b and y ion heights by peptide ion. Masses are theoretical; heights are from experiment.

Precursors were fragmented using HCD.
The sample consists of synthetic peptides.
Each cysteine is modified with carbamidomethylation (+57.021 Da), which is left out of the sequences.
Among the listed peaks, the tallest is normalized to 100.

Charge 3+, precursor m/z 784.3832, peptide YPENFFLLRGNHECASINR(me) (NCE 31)
189.135	6	y1
261.123	17	b2
390.166	6	b3
500.735	8	y8++
503.294	6	y4
664.318	15	y11++
720.860	19	y12++
734.361	19	y6
777.402	42	y13++
850.936	77	y14++
863.404	8	y7
924.470	57	y15++
981.492	98	y16++
1046.013	100	y17++
1094.539	34	y18++

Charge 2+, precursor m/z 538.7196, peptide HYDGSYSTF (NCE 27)
166.086	100	y1
267.134	44	y2
301.130	13	b2
354.166	4	y3
416.156	3	b3
473.178	3	b4
560.210	22	b5
723.273	39	b6
810.305	36	b7
911.353	25	b8

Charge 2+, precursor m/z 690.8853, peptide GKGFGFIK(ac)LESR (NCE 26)
175.119	4	y1
186.124	36	b2
243.145	6	b3
262.151	30	y2
390.214	16	b4
391.194	7	y3
447.235	6	b5
504.278	19	y4
594.303	12	b6
598.327	6	y10++
662.375	15	y11++
674.383	35	y5
707.388	13	b7
787.467	33	y6
877.493	7	b8
934.536	24	y7
990.577	5	b9
991.557	74	y8
1119.620	14	b10
1138.625	30	y9
1195.647	100	y10
1206.652	2	b11

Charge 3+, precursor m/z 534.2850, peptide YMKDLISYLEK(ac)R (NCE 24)
175.119	5	y1
237.637	1	y3++
294.179	26	y4++
295.111	4	b2
326.162	1	b5++
345.224	18	y2
375.711	22	y5++
382.704	5	b6++
419.227	20	y6++
426.220	11	b7++
474.267	86	y3
507.752	7	b8++
538.233	3	b4
587.351	100	y4
651.317	37	b5
653.872	15	y10++
719.392	9	y11++
750.414	41	y5
764.401	30	b6
837.446	70	y6
851.433	27	b7
1014.496	27	b8